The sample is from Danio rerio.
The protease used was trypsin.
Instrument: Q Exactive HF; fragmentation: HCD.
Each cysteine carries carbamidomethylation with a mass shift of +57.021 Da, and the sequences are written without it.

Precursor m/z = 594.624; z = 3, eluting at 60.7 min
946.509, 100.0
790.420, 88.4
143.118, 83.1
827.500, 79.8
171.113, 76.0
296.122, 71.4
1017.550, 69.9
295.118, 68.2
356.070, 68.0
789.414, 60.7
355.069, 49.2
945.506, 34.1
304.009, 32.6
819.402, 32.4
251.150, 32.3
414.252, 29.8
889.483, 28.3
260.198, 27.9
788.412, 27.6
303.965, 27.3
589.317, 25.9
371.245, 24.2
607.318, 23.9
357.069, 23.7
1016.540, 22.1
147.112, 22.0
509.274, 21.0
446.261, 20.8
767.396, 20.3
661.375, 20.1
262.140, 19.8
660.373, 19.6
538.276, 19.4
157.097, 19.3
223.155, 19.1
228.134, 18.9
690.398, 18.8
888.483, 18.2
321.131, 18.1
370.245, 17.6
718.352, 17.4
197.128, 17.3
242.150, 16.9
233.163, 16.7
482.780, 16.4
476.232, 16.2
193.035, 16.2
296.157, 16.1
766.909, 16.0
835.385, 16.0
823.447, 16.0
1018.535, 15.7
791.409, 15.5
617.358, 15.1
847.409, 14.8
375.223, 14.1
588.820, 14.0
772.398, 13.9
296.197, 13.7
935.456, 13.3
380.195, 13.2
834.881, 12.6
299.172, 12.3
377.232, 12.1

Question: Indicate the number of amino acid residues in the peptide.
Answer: It contains 16 residues.

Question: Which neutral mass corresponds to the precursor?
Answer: 1780.850 Da, obtained as 3 × (m/z − 1.00728).

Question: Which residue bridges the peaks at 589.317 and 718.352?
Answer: The interval measures 129.035 and matches glutamate (E), residue mass 129.043.

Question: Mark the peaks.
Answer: 143.118: a2; 147.112: y1; 171.113: b2; 262.140: y2; 476.232: y4; 589.317: y5; 718.352: y6; 834.881: y15^2; 835.385: y15^2 isotope; 847.409: y7; 935.456: b9

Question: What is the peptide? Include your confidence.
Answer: {"IGDDHVLNAEEIVDDK": "99%"}
Likely interfering peptide: GLAGVENVADLK, charge 2, m/z 593.33; its peaks: 242.150: b3; 260.198: y2; 299.172: b4; 375.223: y3; 446.261: y4; 788.412: y7